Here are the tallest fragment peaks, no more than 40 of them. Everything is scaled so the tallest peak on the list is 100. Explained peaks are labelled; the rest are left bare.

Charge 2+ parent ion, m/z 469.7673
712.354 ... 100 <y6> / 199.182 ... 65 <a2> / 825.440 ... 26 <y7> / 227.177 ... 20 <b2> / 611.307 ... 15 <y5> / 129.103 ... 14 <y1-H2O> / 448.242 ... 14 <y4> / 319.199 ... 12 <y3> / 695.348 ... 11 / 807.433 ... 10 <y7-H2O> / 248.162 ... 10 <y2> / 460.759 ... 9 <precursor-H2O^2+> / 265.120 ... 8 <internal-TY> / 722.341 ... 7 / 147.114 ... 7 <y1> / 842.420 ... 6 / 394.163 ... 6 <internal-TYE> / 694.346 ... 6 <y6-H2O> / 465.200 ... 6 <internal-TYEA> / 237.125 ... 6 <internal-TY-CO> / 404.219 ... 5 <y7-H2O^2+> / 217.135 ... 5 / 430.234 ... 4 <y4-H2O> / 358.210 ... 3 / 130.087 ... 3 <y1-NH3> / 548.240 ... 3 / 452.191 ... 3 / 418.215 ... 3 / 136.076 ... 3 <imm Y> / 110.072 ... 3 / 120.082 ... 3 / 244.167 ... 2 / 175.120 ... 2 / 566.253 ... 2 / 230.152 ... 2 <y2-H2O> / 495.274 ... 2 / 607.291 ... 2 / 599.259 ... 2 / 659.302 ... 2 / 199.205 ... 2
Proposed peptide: LLTYEATK (secure, 99%)
PTMs: none | Calculated monoisotopic mass: 937.5120 Da | Share of listed intensity explained: 85% | Bonds covered: 7 of 7 | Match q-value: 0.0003 | Measured neutral mass: 937.520 Da

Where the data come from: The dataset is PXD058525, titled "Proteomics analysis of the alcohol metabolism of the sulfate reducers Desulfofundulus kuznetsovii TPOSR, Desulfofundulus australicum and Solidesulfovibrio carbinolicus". Recorded for this sample: material: cells; genotype: wild type; treatment: electron donor: methanol; dose: 20 mM; medium: sulfate basal medium with cobalt and vitamin B12; time: mid-exponential phase. For digestion, trypsin was used. Mass spectrometer Orbitrap Exploris 480, fragmentation HCD.